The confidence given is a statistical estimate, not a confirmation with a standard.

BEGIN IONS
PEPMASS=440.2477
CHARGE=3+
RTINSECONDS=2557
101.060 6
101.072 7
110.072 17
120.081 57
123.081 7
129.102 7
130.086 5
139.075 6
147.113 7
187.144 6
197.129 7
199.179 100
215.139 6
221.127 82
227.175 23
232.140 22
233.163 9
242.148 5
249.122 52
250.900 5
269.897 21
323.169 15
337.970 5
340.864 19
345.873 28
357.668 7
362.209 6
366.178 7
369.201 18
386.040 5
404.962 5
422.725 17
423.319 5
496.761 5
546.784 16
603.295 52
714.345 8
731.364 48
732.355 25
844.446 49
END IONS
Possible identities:
* IITFLQSFHGR	very high, 99%
Modified residues: none | Molecular formula: C62H95N17O15 | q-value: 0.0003 | Protein: Acetylornithine aminotransferase (argD, P36839) | Organism: Bacillus subtilis
Peak labels:
a2 199.179
TF-CO internal 221.127
immonium F 120.081
TF internal 249.122
y5 603.295
y7 844.446
y6 731.364
b2 227.175
y2 232.140
y3 369.201
immonium H 110.072
y7²⁺ 422.725
y9²⁺ 546.784
y6-NH3 714.345
immonium Q 101.072
y6-NH3²⁺ 357.668
y6²⁺ 366.178
IT-H2O internal 197.129
ITF internal 362.209
IT-CO internal 187.144
IT internal 215.139
LQ internal 242.148

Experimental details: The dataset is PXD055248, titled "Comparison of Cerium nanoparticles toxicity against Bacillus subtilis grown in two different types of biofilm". Origin (species): Bacillus subtilis. The study compares the proteome of Bacillus subtilis grown in two biofilm modes, pellicle biofilm and swarming, and the bacterial response to cerium oxide and SiO2 nanoparticles at high and low concentrations in each mode. Shotgun proteomics was used to find differences linked to growth mode, such as sporulation, and to nanoparticle exposure, such as iron homeostasis. Experimental condition: strain: NCIB3610. The proteins had been digested by trypsin. Tandem mass spectra were obtained on Q Exactive.